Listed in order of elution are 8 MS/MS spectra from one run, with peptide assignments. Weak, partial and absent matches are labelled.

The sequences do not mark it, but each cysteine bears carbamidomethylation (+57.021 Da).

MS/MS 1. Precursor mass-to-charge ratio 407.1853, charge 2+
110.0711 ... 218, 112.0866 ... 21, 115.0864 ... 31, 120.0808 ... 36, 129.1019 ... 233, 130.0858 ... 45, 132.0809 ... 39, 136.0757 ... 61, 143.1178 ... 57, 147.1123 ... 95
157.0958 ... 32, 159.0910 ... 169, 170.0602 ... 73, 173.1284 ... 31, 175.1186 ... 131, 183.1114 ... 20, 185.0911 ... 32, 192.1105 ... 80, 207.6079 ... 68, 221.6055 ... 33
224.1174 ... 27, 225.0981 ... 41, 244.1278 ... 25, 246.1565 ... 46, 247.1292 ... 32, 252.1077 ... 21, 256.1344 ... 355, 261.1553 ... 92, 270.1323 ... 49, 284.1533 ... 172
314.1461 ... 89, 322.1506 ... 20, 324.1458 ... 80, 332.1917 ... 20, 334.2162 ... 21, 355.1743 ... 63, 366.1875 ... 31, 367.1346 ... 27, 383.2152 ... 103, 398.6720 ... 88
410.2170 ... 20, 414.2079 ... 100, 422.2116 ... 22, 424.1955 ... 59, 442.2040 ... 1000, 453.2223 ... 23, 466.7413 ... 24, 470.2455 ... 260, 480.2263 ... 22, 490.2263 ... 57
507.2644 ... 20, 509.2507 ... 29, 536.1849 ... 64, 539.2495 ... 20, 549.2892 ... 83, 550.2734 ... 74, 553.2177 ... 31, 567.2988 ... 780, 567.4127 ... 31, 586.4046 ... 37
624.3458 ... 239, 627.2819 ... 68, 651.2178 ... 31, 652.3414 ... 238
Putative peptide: unidentified

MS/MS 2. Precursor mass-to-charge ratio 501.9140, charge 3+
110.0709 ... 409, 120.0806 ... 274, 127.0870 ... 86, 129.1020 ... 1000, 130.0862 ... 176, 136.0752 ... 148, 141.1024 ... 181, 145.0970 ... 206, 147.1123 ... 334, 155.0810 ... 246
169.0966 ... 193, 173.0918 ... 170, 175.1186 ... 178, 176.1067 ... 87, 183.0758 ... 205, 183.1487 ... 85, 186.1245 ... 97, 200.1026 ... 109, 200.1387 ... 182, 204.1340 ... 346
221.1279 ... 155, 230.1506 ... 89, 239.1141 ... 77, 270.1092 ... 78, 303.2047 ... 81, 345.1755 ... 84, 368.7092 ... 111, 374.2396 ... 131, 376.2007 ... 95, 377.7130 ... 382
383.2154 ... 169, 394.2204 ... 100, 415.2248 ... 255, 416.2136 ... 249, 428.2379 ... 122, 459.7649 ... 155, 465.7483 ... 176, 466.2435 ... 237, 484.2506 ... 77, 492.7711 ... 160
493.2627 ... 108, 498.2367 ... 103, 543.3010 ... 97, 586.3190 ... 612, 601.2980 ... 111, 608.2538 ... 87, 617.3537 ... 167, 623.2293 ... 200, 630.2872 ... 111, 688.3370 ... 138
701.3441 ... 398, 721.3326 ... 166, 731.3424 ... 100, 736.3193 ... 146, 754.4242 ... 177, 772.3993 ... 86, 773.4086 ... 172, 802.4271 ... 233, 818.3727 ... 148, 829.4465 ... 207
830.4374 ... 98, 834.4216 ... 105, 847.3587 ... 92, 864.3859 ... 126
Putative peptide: KGAHFVQLCCQR
ID confidence: highly likely, 90%
Close rivals: nothing close
Intensity explained: 16%
Protein: Methylcrotonoyl-CoA carboxylase beta chain, mitochondrial (Mccc2, Q3ULD5)
Protein positions: 383-394
Species: Mus musculus
Peak identities:
110.0709 ... 409 <Imm-H>, 120.0806 ... 274 <b3-H2O²⁺>, 127.0870 ... 86 <unknown>, 129.1020 ... 1000 <unknown>, 130.0862 ... 176 <unknown>, 136.0752 ... 148 <unknown>, 141.1024 ... 181 <unknown>, 145.0970 ... 206 <unknown>, 147.1123 ... 334 <unknown>, 155.0810 ... 246 <unknown>
169.0966 ... 193 <b2-NH3>, 173.0918 ... 170 <unknown>, 175.1186 ... 178 <y1>, 176.1067 ... 87 <unknown>, 183.0758 ... 205 <unknown>, 183.1487 ... 85 <unknown>, 186.1245 ... 97 <b2>, 200.1026 ... 109 <unknown>, 200.1387 ... 182 <unknown>, 204.1340 ... 346 <unknown>
221.1279 ... 155 <unknown>, 230.1506 ... 89 <unknown>, 239.1141 ... 77 <unknown>, 270.1092 ... 78 <unknown>, 303.2047 ... 81 <unknown>, 345.1755 ... 84 <unknown>, 368.7092 ... 111 <unknown>, 374.2396 ... 131 <unknown>, 376.2007 ... 95 <b7-NH3²⁺>, 377.7130 ... 382 <unknown>
383.2154 ... 169 <unknown>, 394.2204 ... 100 <b4>, 415.2248 ... 255 <unknown>, 416.2136 ... 249 <unknown>, 428.2379 ... 122 <unknown>, 459.7649 ... 155 <unknown>, 465.7483 ... 176 <unknown>, 466.2435 ... 237 <unknown>, 484.2506 ... 77 <unknown>, 492.7711 ... 160 <unknown>
493.2627 ... 108 <unknown>, 498.2367 ... 103 <unknown>, 543.3010 ... 97 <unknown>, 586.3190 ... 612 <unknown>, 601.2980 ... 111 <unknown>, 608.2538 ... 87 <unknown>, 617.3537 ... 167 <unknown>, 623.2293 ... 200 <y4>, 630.2872 ... 111 <unknown>, 688.3370 ... 138 <unknown>
701.3441 ... 398 <unknown>, 721.3326 ... 166 <unknown>, 731.3424 ... 100 <unknown>, 736.3193 ... 146 <y5>, 754.4242 ... 177 <unknown>, 772.3993 ... 86 <unknown>, 773.4086 ... 172 <unknown>, 802.4271 ... 233 <unknown>, 818.3727 ... 148 <unknown>, 829.4465 ... 207 <unknown>
830.4374 ... 98 <unknown>, 834.4216 ... 105 <unknown>, 847.3587 ... 92 <y6-NH3>, 864.3859 ... 126 <y6>

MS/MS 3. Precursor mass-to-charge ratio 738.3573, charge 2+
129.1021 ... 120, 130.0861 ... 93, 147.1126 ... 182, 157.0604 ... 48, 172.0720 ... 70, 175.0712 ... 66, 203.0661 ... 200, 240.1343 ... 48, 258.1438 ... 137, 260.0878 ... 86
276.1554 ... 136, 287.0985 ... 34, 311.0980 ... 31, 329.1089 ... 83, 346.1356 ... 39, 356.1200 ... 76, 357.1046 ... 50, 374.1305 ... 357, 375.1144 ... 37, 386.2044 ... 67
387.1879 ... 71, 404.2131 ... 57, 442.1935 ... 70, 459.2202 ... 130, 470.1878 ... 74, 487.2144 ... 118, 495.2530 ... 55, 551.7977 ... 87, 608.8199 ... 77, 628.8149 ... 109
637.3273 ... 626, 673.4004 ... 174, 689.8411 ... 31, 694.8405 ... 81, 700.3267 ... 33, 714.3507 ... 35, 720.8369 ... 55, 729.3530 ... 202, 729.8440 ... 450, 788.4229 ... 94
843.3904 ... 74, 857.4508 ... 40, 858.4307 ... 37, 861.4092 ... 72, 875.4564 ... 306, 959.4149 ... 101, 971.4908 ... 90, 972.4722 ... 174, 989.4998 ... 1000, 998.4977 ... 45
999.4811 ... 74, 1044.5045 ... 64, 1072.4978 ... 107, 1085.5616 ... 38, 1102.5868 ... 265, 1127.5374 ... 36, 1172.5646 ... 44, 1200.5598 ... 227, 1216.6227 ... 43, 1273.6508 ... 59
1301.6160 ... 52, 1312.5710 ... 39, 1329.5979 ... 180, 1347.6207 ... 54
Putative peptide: GREEESDQIREK
ID confidence: more likely than not, 80%
Close rivals: nothing close
Peak identities:
129.1021 ... 120 <y1-H2O>, 130.0861 ... 93 <y1-NH3>, 147.1126 ... 182 <y1>, 157.0604 ... 48 <unknown>, 172.0720 ... 70 <unknown>, 175.0712 ... 66 <unknown>, 203.0661 ... 200 <unknown>, 240.1343 ... 48 <unknown>, 258.1438 ... 137 <y2-H2O>, 260.0878 ... 86 <unknown>
276.1554 ... 136 <y2>, 287.0985 ... 34 <unknown>, 311.0980 ... 31 <unknown>, 329.1089 ... 83 <unknown>, 346.1356 ... 39 <unknown>, 356.1200 ... 76 <unknown>, 357.1046 ... 50 <unknown>, 374.1305 ... 357 <unknown>, 375.1144 ... 37 <unknown>, 386.2044 ... 67 <y6-NH3²⁺>
387.1879 ... 71 <unknown>, 404.2131 ... 57 <unknown>, 442.1935 ... 70 <unknown>, 459.2202 ... 130 <unknown>, 470.1878 ... 74 <unknown>, 487.2144 ... 118 <unknown>, 495.2530 ... 55 <unknown>, 551.7977 ... 87 <unknown>, 608.8199 ... 77 <unknown>, 628.8149 ... 109 <unknown>
637.3273 ... 626 <unknown>, 673.4004 ... 174 <y5>, 689.8411 ... 31 <unknown>, 694.8405 ... 81 <unknown>, 700.3267 ... 33 <unknown>, 714.3507 ... 35 <unknown>, 720.8369 ... 55 <unknown>, 729.3530 ... 202 <precursor-H2O²⁺>, 729.8440 ... 450 <precursor-NH3²⁺>, 788.4229 ... 94 <y6>
843.3904 ... 74 <unknown>, 857.4508 ... 40 <y7-H2O>, 858.4307 ... 37 <y7-NH3>, 861.4092 ... 72 <unknown>, 875.4564 ... 306 <y7>, 959.4149 ... 101 <unknown>, 971.4908 ... 90 <unknown>, 972.4722 ... 174 <unknown>, 989.4998 ... 1000 <unknown>, 998.4977 ... 45 <unknown>
999.4811 ... 74 <unknown>, 1044.5045 ... 64 <unknown>, 1072.4978 ... 107 <unknown>, 1085.5616 ... 38 <unknown>, 1102.5868 ... 265 <unknown>, 1127.5374 ... 36 <unknown>, 1172.5646 ... 44 <a10>, 1200.5598 ... 227 <b10>, 1216.6227 ... 43 <unknown>, 1273.6508 ... 59 <unknown>
1301.6160 ... 52 <unknown>, 1312.5710 ... 39 <b11-NH3>, 1329.5979 ... 180 <b11>, 1347.6207 ... 54 <unknown>

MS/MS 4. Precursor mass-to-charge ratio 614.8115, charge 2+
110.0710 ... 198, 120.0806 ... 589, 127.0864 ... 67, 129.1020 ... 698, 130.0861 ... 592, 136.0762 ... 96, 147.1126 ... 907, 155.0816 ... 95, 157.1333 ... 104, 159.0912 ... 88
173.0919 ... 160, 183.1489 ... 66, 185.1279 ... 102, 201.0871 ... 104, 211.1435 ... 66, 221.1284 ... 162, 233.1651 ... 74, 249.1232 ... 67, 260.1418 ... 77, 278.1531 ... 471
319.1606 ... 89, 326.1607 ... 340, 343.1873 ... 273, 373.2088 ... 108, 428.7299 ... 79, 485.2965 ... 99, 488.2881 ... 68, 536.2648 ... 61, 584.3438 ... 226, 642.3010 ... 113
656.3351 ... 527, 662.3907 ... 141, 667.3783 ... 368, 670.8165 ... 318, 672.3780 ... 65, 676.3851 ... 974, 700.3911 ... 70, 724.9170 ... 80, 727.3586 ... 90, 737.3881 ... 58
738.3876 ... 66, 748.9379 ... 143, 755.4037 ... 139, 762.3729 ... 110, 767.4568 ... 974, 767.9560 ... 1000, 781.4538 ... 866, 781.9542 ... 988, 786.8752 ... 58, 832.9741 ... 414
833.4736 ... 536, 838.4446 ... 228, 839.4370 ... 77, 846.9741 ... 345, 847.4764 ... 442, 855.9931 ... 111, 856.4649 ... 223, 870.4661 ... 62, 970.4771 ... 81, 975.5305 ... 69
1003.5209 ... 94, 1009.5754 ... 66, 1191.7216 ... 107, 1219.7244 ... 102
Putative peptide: HSLALGSATEDK
ID confidence: about even, 45%
Close rivals: ATMSYLLGGGMK - less likely, 5%
The fragments do not clearly separate these candidates.
Peak identities for the leading candidate:
110.0710 ... 198 <Imm-H>, 120.0806 ... 589 <unknown>, 127.0864 ... 67 <unknown>, 129.1020 ... 698 <y1-H2O>, 130.0861 ... 592 <y1-NH3>, 136.0762 ... 96 <unknown>, 147.1126 ... 907 <y1>, 155.0816 ... 95 <unknown>, 157.1333 ... 104 <unknown>, 159.0912 ... 88 <unknown>
173.0919 ... 160 <unknown>, 183.1489 ... 66 <unknown>, 185.1279 ... 102 <unknown>, 201.0871 ... 104 <unknown>, 211.1435 ... 66 <unknown>, 221.1284 ... 162 <unknown>, 233.1651 ... 74 <unknown>, 249.1232 ... 67 <unknown>, 260.1418 ... 77 <unknown>, 278.1531 ... 471 <unknown>
319.1606 ... 89 <unknown>, 326.1607 ... 340 <unknown>, 343.1873 ... 273 <unknown>, 373.2088 ... 108 <unknown>, 428.7299 ... 79 <unknown>, 485.2965 ... 99 <unknown>, 488.2881 ... 68 <unknown>, 536.2648 ... 61 <unknown>, 584.3438 ... 226 <unknown>, 642.3010 ... 113 <unknown>
656.3351 ... 527 <unknown>, 662.3907 ... 141 <unknown>, 667.3783 ... 368 <unknown>, 670.8165 ... 318 <unknown>, 672.3780 ... 65 <unknown>, 676.3851 ... 974 <unknown>, 700.3911 ... 70 <unknown>, 724.9170 ... 80 <unknown>, 727.3586 ... 90 <unknown>, 737.3881 ... 58 <b8>
738.3876 ... 66 <unknown>, 748.9379 ... 143 <unknown>, 755.4037 ... 139 <unknown>, 762.3729 ... 110 <unknown>, 767.4568 ... 974 <unknown>, 767.9560 ... 1000 <unknown>, 781.4538 ... 866 <unknown>, 781.9542 ... 988 <unknown>, 786.8752 ... 58 <unknown>, 832.9741 ... 414 <unknown>
833.4736 ... 536 <unknown>, 838.4446 ... 228 <b9>, 839.4370 ... 77 <unknown>, 846.9741 ... 345 <unknown>, 847.4764 ... 442 <unknown>, 855.9931 ... 111 <unknown>, 856.4649 ... 223 <unknown>, 870.4661 ... 62 <unknown>, 970.4771 ... 81 <unknown>, 975.5305 ... 69 <unknown>
1003.5209 ... 94 <unknown>, 1009.5754 ... 66 <unknown>, 1191.7216 ... 107 <unknown>, 1219.7244 ... 102 <unknown>

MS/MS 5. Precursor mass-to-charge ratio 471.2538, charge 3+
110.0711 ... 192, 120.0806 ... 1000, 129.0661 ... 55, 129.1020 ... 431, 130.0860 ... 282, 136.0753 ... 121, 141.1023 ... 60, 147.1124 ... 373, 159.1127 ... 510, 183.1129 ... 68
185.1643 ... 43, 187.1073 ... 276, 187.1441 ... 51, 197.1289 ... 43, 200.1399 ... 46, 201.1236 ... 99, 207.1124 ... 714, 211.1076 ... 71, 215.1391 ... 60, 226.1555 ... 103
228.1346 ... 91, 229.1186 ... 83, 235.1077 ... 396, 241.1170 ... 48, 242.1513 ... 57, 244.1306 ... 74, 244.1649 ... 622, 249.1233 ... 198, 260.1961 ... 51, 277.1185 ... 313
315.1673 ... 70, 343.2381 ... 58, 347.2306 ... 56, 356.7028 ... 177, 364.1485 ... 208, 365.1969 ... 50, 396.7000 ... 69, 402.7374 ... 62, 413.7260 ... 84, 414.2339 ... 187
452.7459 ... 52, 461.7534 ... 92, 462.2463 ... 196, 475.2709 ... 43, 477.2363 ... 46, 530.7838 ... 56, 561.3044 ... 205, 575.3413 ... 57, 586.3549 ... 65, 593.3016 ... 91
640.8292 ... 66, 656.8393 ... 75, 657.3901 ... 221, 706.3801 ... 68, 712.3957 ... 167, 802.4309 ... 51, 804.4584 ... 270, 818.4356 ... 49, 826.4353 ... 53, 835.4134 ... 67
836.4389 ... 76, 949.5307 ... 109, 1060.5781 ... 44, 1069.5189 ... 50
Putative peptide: not identified

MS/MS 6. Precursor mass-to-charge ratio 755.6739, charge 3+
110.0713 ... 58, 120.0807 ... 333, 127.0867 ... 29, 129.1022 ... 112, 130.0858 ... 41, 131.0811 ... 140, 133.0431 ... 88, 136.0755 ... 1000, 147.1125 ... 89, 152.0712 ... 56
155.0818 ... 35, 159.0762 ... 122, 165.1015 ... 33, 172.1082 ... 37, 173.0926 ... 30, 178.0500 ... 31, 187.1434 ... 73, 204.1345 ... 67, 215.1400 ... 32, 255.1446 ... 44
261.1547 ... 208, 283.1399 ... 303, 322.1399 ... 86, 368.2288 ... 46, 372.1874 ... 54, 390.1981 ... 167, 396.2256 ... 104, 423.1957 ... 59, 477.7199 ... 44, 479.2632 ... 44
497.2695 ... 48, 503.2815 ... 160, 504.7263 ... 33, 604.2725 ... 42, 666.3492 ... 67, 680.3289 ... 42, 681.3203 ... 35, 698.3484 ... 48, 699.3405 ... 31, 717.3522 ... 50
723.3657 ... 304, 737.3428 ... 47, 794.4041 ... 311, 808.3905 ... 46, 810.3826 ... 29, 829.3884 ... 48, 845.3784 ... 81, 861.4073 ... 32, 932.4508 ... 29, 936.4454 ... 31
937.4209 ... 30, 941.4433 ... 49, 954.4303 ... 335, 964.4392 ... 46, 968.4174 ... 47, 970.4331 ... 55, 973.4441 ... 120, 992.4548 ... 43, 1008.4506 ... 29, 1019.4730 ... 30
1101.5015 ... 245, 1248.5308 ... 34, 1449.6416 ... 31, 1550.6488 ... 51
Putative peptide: no reliable match
Seems to contain ions of: SAYPGQITSNM[Oxidation]FCAGYLEGGK (3+), giving y1 at 147.1125; b2 at 159.0762; y2 at 204.1345; y3 at 261.1547; b3 at 322.1399; y4 at 390.1981; y5 at 503.2815; b6 at 604.2725; y6 at 666.3492; b7 at 717.3522; y7 at 723.3657; y8 at 794.4041; y9 at 954.4303; b10 at 1019.4730; y10 at 1101.5015; y11 at 1248.5308

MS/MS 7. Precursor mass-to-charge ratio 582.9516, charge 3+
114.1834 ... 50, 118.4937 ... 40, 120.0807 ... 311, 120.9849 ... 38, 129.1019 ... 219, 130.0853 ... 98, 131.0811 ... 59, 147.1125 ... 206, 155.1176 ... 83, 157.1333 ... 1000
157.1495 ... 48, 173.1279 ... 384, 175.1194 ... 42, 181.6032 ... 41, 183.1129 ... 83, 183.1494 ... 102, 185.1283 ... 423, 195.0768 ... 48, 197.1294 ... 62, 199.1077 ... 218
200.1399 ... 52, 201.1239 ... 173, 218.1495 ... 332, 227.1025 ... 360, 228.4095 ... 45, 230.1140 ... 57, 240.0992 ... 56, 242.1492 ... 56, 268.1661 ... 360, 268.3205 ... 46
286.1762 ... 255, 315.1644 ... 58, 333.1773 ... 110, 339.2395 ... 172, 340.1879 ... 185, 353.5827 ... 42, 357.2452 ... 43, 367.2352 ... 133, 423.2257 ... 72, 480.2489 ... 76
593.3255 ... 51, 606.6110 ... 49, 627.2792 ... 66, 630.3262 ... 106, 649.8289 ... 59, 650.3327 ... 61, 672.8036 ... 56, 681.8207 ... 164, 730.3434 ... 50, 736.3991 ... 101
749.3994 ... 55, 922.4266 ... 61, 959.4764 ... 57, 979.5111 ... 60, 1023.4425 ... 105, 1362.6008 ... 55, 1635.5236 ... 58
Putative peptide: unknown

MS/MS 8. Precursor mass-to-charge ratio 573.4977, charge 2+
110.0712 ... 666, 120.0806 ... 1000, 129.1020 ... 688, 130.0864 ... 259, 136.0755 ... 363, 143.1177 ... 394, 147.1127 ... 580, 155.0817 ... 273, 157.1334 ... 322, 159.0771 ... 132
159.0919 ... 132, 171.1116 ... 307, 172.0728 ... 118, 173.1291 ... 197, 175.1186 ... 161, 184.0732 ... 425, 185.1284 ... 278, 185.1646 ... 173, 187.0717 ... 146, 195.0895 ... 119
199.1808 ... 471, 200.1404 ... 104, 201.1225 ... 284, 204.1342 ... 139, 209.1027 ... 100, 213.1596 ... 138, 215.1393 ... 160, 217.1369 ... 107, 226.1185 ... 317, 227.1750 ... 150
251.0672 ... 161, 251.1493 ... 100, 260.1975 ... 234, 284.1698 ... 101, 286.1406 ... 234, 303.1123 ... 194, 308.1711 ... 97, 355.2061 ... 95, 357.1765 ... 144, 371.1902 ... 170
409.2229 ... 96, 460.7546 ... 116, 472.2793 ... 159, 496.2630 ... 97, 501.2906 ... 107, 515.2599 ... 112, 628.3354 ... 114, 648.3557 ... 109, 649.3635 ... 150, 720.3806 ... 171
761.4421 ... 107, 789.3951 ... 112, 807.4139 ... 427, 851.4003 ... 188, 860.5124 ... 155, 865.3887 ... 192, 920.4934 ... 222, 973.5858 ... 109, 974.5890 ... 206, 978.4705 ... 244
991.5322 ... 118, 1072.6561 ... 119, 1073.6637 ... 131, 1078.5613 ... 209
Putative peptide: none found

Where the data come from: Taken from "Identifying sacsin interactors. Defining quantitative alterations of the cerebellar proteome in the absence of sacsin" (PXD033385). Organisms in this study: Homo sapiens and Mus musculus. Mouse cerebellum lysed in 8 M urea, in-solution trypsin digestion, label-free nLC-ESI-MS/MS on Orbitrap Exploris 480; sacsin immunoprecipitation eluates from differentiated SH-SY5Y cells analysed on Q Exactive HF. Experimental condition: strain: C57BL/6; material: cerebellum; genotype: wild type; extract: whole tissue lysate (8 M urea); method: Orbitrap Exploris 480. The protease used was trypsin. Fragmentation | HCD.